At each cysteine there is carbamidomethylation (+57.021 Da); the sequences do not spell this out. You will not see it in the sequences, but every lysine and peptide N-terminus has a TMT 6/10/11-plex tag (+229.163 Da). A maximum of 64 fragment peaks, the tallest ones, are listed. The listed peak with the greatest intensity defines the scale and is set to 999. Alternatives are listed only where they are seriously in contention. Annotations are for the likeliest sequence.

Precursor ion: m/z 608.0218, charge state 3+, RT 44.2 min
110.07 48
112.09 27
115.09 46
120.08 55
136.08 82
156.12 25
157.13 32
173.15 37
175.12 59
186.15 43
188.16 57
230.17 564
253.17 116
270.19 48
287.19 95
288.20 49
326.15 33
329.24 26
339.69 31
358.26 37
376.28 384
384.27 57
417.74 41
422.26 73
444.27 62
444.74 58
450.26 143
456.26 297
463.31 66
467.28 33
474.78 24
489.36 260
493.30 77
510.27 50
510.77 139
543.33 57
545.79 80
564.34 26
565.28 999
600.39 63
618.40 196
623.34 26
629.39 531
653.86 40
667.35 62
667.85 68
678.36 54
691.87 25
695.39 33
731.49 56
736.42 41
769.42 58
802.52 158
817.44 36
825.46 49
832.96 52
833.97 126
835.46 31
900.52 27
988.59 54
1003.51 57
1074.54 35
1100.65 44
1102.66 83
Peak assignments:
376.28 y1 +K
489.36 y2 +I
618.40 y3 +E
731.49 y4 +I
802.52 y5 +A
988.59 y7 +AD
629.39 y9++ +LR
287.19 b1 +G
450.26 b2 +Y
565.28 b3 +D
678.36 b4 +L
417.74 b5++ +R
510.77 b7++ +AD
667.35 b10++ +AIE
600.39 y3-H2O
900.52 y6-NH3
564.34 y8-NH3++
817.44 b5-NH3
444.74 b6-NH3++
1003.51 b7-NH3
1074.54 b8-NH3
422.26 a2
270.19 internal LR
456.26 internal DLRA
112.09 imm(R-NH3)
136.08 imm(Y)
230.17 tag ion
667.85 b10++ iso1
Suggested sequence: GYDLRADAIEIK
Probability correct: 0.99
Formula: C76[13C]8H138N18[15N]2O24
Calculated monoisotopic mass: 1821.0402 Da
Error: +1.9 ppm
Source protein: Nebulin (Neb, A0A571BF58)
Location: 4222-4233
Taxon: Mus musculus
Observed mass: 1821.044 Da
Order not fixed by the main ion series: A6-D7

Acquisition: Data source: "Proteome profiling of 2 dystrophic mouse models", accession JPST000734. The biological source of the sample is Mus musculus. Digestion: trypsin. The spectra come from Q Exactive, and fragmentation was by HCD.